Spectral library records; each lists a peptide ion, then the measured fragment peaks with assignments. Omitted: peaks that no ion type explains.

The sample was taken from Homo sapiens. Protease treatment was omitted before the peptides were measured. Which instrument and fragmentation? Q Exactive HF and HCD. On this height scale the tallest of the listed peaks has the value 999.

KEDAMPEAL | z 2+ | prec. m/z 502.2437
801.347 56 = b7;
575.251 109 = b5;
429.235 33 = y4;
298.140 50 = int(PEA);
258.146 34 = b2;
240.135 31 = b2-H2O;
203.140 105 = y2;
132.102 583 = y1;
102.056 222 = imm. E;
88.040 26 = imm. D;
86.097 999 = imm. L/I;
84.082 253 = imm. K-NH3;
84.045 102 = imm. E-H2O;
70.066 158 = imm. P
Posterior probability: 98%

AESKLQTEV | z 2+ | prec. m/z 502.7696
804.449 155 = y7;
758.407 62 = b7;
740.396 64 = b7-H2O;
657.360 56 = b6;
511.289 65 = b5-H2O;
457.279 57 = int(SKLQ);
416.217 43 = b4;
370.702 45 = b7-H2O++;
229.119 271 = y2-H2O;
201.088 634 = b2;
183.077 49 = b2-H2O;
173.093 999 = a2;
118.087 503 = y1;
102.056 637 = imm. E;
101.072 213 = imm. Q;
86.097 379 = imm. L/I;
84.082 529 = imm. K-NH3;
84.045 323 = imm. E-H2O;
74.061 135 = imm. T;
72.082 906 = imm. V
Posterior probability: 99%

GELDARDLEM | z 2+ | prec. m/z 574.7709
999.472 66 = b9;
962.465 91 = y8;
870.438 47 = b8;
849.380 151 = y7;
757.350 56 = b7;
734.352 133 = y6;
261.091 95 = y2-H2O;
187.072 242 = b2;
159.077 224 = a2;
150.059 273 = y1;
104.054 87 = imm. M;
102.056 299 = imm. E;
86.097 999 = imm. L/I;
84.045 175 = imm. E-H2O
Posterior probability: 99%

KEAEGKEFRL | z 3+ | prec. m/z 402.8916
878.476 30 = y7;
749.433 76 = y6;
564.316 246 = y4;
546.306 27 = y4-H2O;
539.782 107 = y9++;
530.777 113 = y9-H2O++;
475.261 76 = y8++;
441.199 22 = b4-NH3;
439.742 25 = y7++;
435.273 185 = y3;
430.737 46 = y7-H2O++;
397.214 126 = parent-NH3+++;
375.220 100 = y6++;
346.709 24 = y5++;
312.156 31 = b3-NH3;
288.204 55 = y2;
241.119 57 = b2-NH3;
240.135 33 = b2-H2O;
132.102 86 = y1;
120.081 27 = imm. F;
102.056 130 = imm. E;
86.097 252 = imm. L/I;
84.082 999 = imm. K-NH3;
84.045 89 = imm. E-H2O
Posterior probability: 99%